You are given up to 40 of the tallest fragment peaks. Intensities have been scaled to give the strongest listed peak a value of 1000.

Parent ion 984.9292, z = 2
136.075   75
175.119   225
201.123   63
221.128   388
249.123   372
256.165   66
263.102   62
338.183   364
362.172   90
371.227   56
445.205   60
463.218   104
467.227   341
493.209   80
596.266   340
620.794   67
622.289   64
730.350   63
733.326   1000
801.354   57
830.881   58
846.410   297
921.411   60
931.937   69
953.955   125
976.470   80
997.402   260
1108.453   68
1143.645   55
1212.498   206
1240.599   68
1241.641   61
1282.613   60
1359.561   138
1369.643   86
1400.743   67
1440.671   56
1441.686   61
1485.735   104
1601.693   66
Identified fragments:
- 175.119: y1
- 338.183: y2
- 467.227: y3
- 596.266: y4
- 733.326: y5
- 846.410: y6
- 997.402: y7
- 1212.498: y9
- 1359.561: y10
- 249.123: b2
- 463.218: b4
- 445.205: b4-H2O
- 221.128: a2
- 263.102: internal-DF
- 362.172: internal-FVD
- 136.075: imm. Y
Candidates, best first:
1. TFVDFFSQC[Trioxidation]LHEEYR, probability 90%
Modifications: trioxidation on C9
Intensity explained: 72%
Backbone bonds with an ion: 11 of 14
Species: Homo sapiens
Neutral mass: 1967.844 Da

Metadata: Sample from Homo sapiens. Proteins were proteolysed with trypsin. Tandem mass spectra were obtained on Q Exactive HF by means of HCD fragmentation.